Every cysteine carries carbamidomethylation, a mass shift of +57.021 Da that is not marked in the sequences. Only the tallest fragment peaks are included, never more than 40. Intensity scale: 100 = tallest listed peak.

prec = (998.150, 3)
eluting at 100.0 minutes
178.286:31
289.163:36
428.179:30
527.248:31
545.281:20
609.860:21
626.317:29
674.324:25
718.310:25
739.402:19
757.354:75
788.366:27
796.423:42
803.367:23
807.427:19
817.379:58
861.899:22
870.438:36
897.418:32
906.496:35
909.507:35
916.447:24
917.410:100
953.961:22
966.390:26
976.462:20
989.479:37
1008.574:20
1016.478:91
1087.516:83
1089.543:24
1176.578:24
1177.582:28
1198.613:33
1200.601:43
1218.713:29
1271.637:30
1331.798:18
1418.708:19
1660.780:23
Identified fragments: 757.354 y6+; 870.438 y7+; 1198.613 y11+; 966.390 b8+; 1177.582 y22-H2O++
Best candidate: DQVDYMDVSTQQVVSVGASLIPFLEHD [60%]
Observed mass: 2991.428 Da

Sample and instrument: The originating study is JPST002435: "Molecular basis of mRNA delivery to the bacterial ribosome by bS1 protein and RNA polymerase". Organism(s): Escherichia coli. Whole-cell cross-linking of E. coli, RpoB pull-down, digestion, peptide size-exclusion chromatography fractionation; LC-MS/MS on Orbitrap Fusion Lumos. The sample: fraction: peptide SEC fraction 6. Cleavage enzyme: trypsin. Measured on Orbitrap Fusion Lumos (HCD).